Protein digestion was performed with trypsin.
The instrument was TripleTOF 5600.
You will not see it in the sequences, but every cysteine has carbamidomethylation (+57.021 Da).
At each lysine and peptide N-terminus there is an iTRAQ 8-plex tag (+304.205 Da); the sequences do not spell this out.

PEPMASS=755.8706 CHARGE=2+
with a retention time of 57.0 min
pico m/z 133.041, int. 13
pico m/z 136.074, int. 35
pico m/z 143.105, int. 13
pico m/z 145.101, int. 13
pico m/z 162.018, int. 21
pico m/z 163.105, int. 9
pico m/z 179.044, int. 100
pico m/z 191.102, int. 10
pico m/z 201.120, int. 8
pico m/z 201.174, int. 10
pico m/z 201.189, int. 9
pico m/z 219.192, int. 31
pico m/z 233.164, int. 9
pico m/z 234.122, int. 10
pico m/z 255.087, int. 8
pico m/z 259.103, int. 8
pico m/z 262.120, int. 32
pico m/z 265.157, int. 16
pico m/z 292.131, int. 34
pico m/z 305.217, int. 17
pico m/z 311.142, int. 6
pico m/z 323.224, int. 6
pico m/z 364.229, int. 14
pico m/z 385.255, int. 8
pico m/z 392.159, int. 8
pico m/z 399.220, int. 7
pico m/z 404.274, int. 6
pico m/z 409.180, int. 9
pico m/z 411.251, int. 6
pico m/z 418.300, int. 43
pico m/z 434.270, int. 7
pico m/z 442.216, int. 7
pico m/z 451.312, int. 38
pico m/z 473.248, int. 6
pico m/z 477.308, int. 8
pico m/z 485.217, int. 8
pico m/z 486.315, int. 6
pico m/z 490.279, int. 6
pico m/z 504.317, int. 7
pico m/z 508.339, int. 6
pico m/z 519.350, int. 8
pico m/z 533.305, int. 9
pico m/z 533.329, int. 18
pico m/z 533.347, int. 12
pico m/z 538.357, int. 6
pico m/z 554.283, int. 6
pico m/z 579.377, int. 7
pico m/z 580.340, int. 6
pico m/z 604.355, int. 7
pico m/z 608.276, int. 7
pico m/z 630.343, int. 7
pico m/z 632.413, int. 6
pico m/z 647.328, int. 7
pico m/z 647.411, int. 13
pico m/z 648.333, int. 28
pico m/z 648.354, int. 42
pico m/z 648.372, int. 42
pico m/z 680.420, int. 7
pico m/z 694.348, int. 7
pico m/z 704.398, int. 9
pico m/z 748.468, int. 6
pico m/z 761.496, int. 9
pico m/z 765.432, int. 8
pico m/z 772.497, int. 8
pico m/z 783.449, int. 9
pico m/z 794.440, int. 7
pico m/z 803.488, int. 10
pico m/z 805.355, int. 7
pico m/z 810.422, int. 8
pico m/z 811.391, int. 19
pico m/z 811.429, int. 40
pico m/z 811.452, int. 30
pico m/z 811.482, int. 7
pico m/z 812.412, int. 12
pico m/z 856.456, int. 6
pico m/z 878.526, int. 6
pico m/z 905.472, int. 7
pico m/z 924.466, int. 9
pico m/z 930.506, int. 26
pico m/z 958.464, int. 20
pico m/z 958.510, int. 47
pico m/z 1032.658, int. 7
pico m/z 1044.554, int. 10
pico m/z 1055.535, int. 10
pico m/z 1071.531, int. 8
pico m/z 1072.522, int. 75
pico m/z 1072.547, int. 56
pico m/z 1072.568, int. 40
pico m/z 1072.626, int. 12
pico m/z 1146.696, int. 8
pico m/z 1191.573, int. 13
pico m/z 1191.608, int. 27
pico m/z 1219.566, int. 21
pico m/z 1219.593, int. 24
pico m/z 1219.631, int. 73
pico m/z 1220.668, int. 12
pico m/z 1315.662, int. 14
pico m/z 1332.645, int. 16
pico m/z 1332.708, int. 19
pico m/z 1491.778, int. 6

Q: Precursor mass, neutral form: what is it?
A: Computed: 1509.727 Da. Method: (m/z − 1.00728) × 2.

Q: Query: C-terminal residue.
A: Cysteine [C].

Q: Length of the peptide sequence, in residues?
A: A total of 9 residues.

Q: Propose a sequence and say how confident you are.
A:
1. IDDYFNFLC 0.99

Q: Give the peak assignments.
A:
ion	m/z
immonium Y	136.074
y2	292.131
b1	418.300
b2	533.329
b3-H2O	630.343
b3	648.354
b4	811.429
b5	958.464
b6	1072.522
a7	1191.608
b7	1219.593
b8-NH3	1315.662